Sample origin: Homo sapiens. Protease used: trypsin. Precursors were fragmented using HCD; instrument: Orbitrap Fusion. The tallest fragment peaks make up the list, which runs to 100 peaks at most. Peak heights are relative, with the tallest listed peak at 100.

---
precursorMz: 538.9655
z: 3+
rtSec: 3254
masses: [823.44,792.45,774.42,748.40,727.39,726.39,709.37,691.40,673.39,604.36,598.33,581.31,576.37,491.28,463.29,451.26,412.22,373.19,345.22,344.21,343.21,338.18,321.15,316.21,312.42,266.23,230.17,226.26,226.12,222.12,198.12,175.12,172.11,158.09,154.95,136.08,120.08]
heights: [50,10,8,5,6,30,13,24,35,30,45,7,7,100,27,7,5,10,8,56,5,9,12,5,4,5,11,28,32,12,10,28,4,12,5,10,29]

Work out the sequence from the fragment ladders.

Neutral precursor mass: 1613.875 Da, from m/z 538.9655 at charge 3+.

With water plus a proton (19.018) as the starting point, the y ladder from the C-terminus reads:
y1 175.12: +156.10 = R
y2 338.18: +163.06 = Y
y3 451.26: +113.08 = L/I
y4 598.33: +147.07 = F
y5 726.39: +128.06 = Q
y6 823.44: +97.05 = P
Whole peptide (MH+) minus the last y ion: 791.44 = an unread stretch

b ions: N-terminus first, starting mass one proton (1.007):
b1 344.21: +343.20 = N with the terminal +229.16
b2 491.28: +147.07 = F
b3 604.36: +113.08 = L/I
b4 691.40: +87.04 = S
b5 792.45: +101.05 = T

For the matched peptide, (+229.16)-NFLSTPQFLYR, the calculated mass is 1613.877 Da. Note that the steps do not separate L from I.

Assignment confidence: firm, 99%
Fragment matches:
imm(F) 120.08
imm(Y) 136.08
y1-NH3 158.09
y1 175.12
PQ-CO internal 198.12
PQ internal 226.12
tag ion 230.17
a1 316.21
y2-NH3 321.15
y2 338.18
b1 344.21
PQF internal 373.19
y6++ 412.22
y3 451.26
a2 463.29
b2 491.28
a3 576.37
y4-NH3 581.31
y4 598.33
b3 604.36
b4-H2O 673.39
b4 691.40
y5-NH3 709.37
y5 726.39
b5-H2O 774.42
b5 792.45
y6 823.44